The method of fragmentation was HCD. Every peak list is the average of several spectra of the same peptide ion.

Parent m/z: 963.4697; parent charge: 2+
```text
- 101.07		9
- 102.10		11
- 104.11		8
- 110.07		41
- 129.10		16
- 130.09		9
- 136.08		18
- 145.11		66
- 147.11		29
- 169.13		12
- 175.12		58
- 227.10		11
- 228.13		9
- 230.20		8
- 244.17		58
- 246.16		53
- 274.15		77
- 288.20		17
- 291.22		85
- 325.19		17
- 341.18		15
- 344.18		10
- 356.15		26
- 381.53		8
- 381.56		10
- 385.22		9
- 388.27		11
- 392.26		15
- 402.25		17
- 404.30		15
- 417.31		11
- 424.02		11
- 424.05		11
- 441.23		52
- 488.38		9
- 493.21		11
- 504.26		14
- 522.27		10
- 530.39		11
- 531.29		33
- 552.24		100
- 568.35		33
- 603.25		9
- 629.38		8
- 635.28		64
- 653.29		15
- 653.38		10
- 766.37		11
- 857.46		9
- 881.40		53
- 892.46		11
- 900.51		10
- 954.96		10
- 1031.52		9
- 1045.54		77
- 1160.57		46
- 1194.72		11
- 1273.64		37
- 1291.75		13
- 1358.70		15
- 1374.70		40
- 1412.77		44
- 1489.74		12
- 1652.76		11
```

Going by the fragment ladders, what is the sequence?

The precursor at m/z 963.4697 with charge 2+ has a neutral mass of 1924.925 Da.

The y series is read from the C-terminus and starts from water plus a proton (19.018):
y1 175.12: +156.10 = R
y2 288.20: +113.08 = L/I
y3 402.25: +114.05 = N
y5 629.38: +227.13 = a gap (could be A + R, or L/I + N, or Q + V, in either order)
y7 857.46: +228.08 = a gap (could be M + P, or N + N, in either order)
y9 1045.54: +188.08 = a gap (could be G + M, or S + T, in either order)
y10 1160.57: +115.03 = D
y11 1273.64: +113.07 = L/I
y12 1374.70: +101.06 = T
y13 1489.74: +115.04 = D
Remainder from the last y ion to MH+: 436.19 = a gap (could be E + Y, after taking off the terminal +144.10, in either order)

b ions read from the N-terminal end; the starting point is a proton (1.007):
b1 274.15: +273.14 = E with the terminal +144.10
b3 552.24: +278.09 = a gap (could be D + Y, or F + M, or M + M(+15.99), in either order)
b4 653.29: +101.05 = T
b5 766.37: +113.08 = L/I
b6 881.40: +115.03 = D

Across the two ladders, b 274.15 to the complement of y 1489.74: 163.05 = Y

The steps fix [iTRAQ4plex]-EYDTLD(188.08 Da)(228.08 Da)(227.13 Da)NLR, where a mass stands for residues that they leave open. L stands for leucine or isoleucine, which have the same mass.

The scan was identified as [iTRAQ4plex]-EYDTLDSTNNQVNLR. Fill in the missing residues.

ST weighs 188.080, for the gap of 188.08.
NN weighs 228.086, for the gap of 228.08.
QV weighs 227.127, for the gap of 227.13.
Its calculated mass is 1924.925 Da, and the precursor gives 1924.925.

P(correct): 99%
Fragment assignments: 101.07 is imm Q, 136.08 is imm Y, 145.11 is whole tag, 175.12 is y1, 228.13 is int QV, 246.16 is a1, 274.15 is b1, 288.20 is y2, 385.22 is y3-17, 402.25 is y3, 552.24 is b3, 629.38 is y5, 635.28 is b4-18, 653.29 is b4, 766.37 is b5, 857.46 is y7, 881.40 is b6, 954.96 is p-17^2, 1045.54 is y9, 1160.57 is y10, 1273.64 is y11, 1374.70 is y12, 1489.74 is y13